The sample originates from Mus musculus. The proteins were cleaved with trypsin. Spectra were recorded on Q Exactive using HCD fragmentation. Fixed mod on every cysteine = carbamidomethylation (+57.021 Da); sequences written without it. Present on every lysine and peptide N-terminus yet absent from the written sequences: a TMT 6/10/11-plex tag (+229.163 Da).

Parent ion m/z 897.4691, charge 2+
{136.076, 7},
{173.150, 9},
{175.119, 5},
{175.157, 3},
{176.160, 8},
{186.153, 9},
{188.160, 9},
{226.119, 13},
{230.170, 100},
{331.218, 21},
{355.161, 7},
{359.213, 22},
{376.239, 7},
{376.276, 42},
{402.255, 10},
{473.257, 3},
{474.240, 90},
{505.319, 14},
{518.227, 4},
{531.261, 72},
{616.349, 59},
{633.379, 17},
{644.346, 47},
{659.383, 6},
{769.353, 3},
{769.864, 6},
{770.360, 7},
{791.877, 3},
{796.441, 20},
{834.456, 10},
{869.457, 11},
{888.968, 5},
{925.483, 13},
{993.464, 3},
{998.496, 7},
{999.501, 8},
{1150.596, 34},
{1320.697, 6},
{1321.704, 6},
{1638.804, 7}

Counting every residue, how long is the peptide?
It contains 11 residues.

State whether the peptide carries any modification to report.
Yes, it is modified: deamidation on N2.

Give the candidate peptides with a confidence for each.
1. EN(deam)GLPQEYQEK [firm]

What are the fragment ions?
[(376.276, "y1"), (505.319, "y2"), (633.379, "y3"), (796.441, "y4"), (925.483, "y5"), (1150.596, "y7"), (1320.697, "y9"), (359.213, "b1"), (474.240, "b2"), (531.261, "b3"), (644.346, "b4"), (869.457, "b6"), (998.496, "b7"), (616.349, "y3-NH3"), (331.218, "a1"), (226.119, "int(PQ)"), (355.161, "int(PQE)"), (518.227, "int(PQEY)"), (136.076, "immonium Y"), (230.170, "whole tag"), (999.501, "b7 isotope"), (1321.704, "y9 isotope")]

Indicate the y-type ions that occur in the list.
y1, y2, y3, y4, y5, y7 and y9.

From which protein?
Gamma-glutamylcyclotransferase (Ggct, Q9D7X8), residues 149 to 159.

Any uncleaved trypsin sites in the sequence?
Zero.

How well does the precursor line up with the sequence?
From the calculated m/z, 897.4697, an error of -0.7 ppm follows.